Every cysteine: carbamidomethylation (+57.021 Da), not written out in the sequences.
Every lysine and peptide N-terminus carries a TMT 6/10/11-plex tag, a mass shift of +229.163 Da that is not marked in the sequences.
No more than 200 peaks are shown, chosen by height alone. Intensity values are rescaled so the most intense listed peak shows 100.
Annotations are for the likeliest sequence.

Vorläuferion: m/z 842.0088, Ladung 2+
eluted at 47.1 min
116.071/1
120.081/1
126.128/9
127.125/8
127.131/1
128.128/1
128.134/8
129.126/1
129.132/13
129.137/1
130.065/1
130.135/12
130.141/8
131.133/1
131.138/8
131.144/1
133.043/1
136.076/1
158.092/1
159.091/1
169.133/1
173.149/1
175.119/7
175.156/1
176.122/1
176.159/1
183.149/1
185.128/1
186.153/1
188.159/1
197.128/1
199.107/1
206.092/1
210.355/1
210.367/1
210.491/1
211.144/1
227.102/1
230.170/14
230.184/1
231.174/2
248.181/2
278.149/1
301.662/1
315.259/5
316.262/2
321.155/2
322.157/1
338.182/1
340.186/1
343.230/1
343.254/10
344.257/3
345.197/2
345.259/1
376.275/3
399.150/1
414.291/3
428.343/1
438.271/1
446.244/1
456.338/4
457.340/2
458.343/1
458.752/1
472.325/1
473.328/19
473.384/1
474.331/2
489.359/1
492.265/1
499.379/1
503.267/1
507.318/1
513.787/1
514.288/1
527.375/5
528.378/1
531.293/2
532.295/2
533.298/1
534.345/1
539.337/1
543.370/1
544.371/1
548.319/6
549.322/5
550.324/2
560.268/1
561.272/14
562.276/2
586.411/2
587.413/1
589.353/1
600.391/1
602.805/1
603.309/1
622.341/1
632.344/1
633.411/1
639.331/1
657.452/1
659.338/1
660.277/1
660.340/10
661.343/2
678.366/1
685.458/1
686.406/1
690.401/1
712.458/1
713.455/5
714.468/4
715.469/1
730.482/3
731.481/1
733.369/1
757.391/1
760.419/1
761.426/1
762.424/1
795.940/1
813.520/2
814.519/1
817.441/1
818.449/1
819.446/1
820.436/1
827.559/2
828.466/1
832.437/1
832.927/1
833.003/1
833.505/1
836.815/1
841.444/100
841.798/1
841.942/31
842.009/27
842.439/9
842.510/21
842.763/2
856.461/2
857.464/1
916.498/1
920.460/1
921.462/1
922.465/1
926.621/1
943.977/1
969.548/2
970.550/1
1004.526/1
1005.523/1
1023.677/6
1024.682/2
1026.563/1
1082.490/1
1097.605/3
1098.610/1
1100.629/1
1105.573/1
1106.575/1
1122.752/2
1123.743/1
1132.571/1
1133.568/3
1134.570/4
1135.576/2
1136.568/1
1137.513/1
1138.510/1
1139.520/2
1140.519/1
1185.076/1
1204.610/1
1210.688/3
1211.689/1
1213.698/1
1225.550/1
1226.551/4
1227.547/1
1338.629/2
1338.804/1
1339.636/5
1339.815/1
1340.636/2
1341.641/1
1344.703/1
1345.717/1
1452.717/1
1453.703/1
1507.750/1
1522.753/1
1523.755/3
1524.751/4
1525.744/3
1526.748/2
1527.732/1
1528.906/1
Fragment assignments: y(1) +K (376.275) | y(2) +P (473.328) | y(3) +L (586.411) | y(4) +A (657.452) | y(5) +G (714.468) | y(6) +L (827.559) | y(7) +V (926.621) | y(8) +P (1023.677) | y(9) +V (1122.752) | b(1) +D (345.197) | b(2) +T (446.244) | b(3) +D (561.272) | b(4) +V (660.340) | b(5) +P (757.391) | b(6) +V (856.461) | b(7) +L (969.548) | b(8) +G (1026.563) | b(9) +A (1097.605) | b(10) +L (1210.688) | a(4) (632.344) | a(6) (828.466) | parent-18^2+ (833.003) | parent^2+ (842.009) | internal-PVLGA (438.271) | tag ion (230.170) | reporter ion (126.128) | reporter ion (127.125) | reporter ion (127.131) | reporter ion (128.128) | reporter ion (128.134) | reporter ion (129.126) | reporter ion (129.132) | reporter ion (129.137) | reporter ion (130.135) | reporter ion (130.141) | reporter ion (131.133) | reporter ion (131.138) | reporter ion (131.144) | tag ion isotope (231.174) | y(2) isotope (474.331) | b(3) isotope (562.276) | y(3) isotope (587.413) | b(4) isotope (661.343) | y(5) isotope (715.469) | parent-18^2+ isotope (833.505) | parent^2+ isotope (842.510) | b(6) isotope (857.464) | b(7) isotope (970.550) | y(8) isotope (1024.682) | b(9) isotope (1098.610) | b(10) isotope (1211.689)
Candidate sequences:
1. DTDVPVLGALPK (confident)
Monoisotopic mass: 1682.0020 Da
Share of listed intensity explained: 41%
Cleavages seen: 11 of 11
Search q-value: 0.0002
From protein: Cobyrinate a,c-diamide synthase (cbiA, A0ABX6NJ58)
Protein positions: 178-189
Residues whose order the peaks leave open: none

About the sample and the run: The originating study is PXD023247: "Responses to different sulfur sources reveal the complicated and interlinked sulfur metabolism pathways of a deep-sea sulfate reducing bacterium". The sample originates from Oceanidesulfovibrio marinus. The sample: run type: fraction series; strain: CS1; material: cells. Digestion protease: trypsin. Mass spectrometer: Q Exactive Plus. Fragmentation method: HCD.